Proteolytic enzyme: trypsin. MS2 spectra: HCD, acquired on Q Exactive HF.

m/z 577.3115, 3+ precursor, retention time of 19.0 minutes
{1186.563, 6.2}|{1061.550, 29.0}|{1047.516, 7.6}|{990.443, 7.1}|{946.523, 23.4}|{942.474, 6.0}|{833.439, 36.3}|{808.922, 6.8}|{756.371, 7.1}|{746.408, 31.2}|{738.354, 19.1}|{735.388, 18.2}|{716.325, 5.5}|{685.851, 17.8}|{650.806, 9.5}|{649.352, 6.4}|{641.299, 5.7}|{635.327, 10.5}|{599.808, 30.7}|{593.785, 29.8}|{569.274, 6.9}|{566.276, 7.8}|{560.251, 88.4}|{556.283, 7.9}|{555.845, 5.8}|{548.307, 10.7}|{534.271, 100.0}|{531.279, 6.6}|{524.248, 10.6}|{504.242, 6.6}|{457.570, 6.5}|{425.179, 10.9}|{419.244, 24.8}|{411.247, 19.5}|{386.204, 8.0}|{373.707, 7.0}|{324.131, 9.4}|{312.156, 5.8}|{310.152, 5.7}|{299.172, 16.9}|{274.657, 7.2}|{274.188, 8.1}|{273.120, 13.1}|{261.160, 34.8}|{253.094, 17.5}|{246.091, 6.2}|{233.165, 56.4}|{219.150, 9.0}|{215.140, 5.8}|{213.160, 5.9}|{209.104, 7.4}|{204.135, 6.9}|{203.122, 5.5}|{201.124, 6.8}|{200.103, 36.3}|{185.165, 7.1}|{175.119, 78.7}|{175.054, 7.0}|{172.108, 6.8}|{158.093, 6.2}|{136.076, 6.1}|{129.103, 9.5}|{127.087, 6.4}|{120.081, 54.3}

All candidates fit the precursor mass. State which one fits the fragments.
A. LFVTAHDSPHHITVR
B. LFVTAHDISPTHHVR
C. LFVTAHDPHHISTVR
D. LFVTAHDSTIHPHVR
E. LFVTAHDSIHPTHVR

It is B, LFVTAHDISPTHHVR. Tally of matched b and y ions: 11 for A, 18 for B, 11 for C, 12 for D and 14 for E.

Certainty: confident
Fragment ions: 175.119 y1 | 233.165 a2 | 120.081 imm(F) | 833.439 y7 | 261.160 b2 | 746.408 y6 | 599.808 y10^2+ | 1061.550 y9 | 946.523 y8 | 411.247 y3 | 735.388 y13^2+ | 685.851 y12^2+ | 253.094 internal HD | 425.179 internal TAHD | 548.307 y4 | 635.327 y11^2+ | 324.131 internal AHD | 274.188 y2 | 209.104 internal AH | 274.657 y4^2+ | 373.707 y6^2+ | 808.922 y14^2+ | 201.124 internal VT | 531.279 y9^2+ | 457.570 y12^3+ | 649.352 y5 | 158.093 y1-NH3 | 310.152 internal TAH